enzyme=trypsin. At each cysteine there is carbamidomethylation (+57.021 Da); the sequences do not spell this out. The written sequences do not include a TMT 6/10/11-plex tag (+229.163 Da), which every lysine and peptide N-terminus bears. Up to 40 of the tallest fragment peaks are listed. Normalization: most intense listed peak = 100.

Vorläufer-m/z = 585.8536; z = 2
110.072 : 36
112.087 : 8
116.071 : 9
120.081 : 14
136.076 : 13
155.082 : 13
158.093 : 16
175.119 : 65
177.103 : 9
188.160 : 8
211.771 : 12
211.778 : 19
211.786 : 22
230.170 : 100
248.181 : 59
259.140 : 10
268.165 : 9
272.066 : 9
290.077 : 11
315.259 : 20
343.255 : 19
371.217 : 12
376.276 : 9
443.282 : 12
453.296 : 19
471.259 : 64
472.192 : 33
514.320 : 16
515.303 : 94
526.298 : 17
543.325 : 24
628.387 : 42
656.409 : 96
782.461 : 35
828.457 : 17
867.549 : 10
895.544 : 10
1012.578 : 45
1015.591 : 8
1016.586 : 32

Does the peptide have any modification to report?
No, nothing to report.

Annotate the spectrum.
112.087 = imm(R-NH3) | 155.082 = int. PG | 158.093 = y1-NH3 | 175.119 = y1 | 230.170 = intact tag | 259.140 = y2-NH3 | 268.165 = int. LPG | 315.259 = a1 | 343.255 = b1 | 515.303 = b3 | 526.298 = y5-NH3 | 543.325 = y5 | 628.387 = b4 | 656.409 = y6 | 782.461 = b6 | 828.457 = y8 | 867.549 = a7 | 895.544 = b7

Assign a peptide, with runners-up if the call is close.
LGDLPGLTR (prob. 99%)

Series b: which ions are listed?
b1, b3, b4, b6 and b7.